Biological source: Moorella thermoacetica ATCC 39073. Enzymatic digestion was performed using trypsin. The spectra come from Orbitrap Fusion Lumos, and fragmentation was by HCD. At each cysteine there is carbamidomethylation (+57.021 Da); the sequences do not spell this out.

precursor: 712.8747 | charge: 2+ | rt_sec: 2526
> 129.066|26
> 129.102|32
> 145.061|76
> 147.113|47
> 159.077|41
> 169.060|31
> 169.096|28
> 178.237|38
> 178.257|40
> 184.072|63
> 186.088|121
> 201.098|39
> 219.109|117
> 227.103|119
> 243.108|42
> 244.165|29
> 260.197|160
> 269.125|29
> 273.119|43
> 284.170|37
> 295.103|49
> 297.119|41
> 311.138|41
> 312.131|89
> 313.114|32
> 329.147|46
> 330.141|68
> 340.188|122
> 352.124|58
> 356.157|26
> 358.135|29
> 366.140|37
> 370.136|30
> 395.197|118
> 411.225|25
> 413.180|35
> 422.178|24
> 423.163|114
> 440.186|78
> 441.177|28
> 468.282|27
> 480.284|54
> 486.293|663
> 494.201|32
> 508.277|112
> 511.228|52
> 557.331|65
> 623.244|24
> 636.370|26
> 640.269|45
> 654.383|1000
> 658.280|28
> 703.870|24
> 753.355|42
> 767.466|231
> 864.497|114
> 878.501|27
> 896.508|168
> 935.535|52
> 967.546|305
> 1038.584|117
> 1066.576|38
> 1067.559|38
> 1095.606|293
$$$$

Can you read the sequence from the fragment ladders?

Since the precursor at m/z 712.8747 has charge 2+, its neutral mass is 1423.735 Da.

y fragments, read from the C-terminus, starting with one water and one proton (19.018):
y1 147.113: +128.095 = K
y2 260.197: +113.084 = L/I
y4 486.293: +226.096 = a gap that fits E + P (order open)
y5 557.331: +71.038 = A
y6 654.383: +97.052 = P
y7 767.466: +113.083 = L/I
y8 896.508: +129.042 = E
y9 967.546: +71.038 = A
y10 1038.584: +71.038 = A
y11 1095.606: +57.022 = G
Subtract the last y ion from the whole peptide (MH+): 329.14 = a gap (residues unknown)

b series, read from the N-terminus, starting from a proton (1.007):
b2 145.061: +144.054 = a gap that fits G + S (order open)
b4 330.141: +185.080 = a gap that fits A + N, or G + Q (order open)
b 658.280: +328.139 = a gap (residues unknown)

What the steps support is (144.054 Da)(185.080 Da)GAAELPA(226.096 Da)LK; they leave the rest open. Each L may be isoleucine.

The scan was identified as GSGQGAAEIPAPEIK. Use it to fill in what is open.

GS weighs 144.053, for the gap of 144.054.
GQ weighs 185.080, for the gap of 185.080.
PE weighs 226.095, for the gap of 226.096.
Peptide mass: 1423.731 Da (calculated).

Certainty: 99%
Fragment annotation:
129.066  internal GA
129.102  y(1)-H2O
145.061  b(2)
147.113  y(1)
169.096  internal PA
184.072  b(3)-H2O
186.088  internal GQ
227.103  internal PE
243.108  internal GQG
260.197  y(2)
273.119  internal SGQ
312.131  b(4)-H2O
313.114  b(4)-NH3
329.147  internal GAAE
330.141  b(4)
340.188  internal EIP
370.136  b(5)-NH3
411.225  internal AEIP
440.186  b(6)-H2O
441.177  b(6)-NH3
468.282  y(4)-H2O
486.293  y(4)
508.277  internal PAPEI
511.228  b(7)-H2O
557.331  y(5)
636.370  y(6)-H2O
640.269  b(8)-H2O
654.383  y(6)
658.280  b(8)
703.870  prec-H2O^2
753.355  b(9)-H2O
767.466  y(7)
878.501  y(8)-H2O
896.508  y(8)
967.546  y(9)
1038.584  y(10)
1095.606  y(11)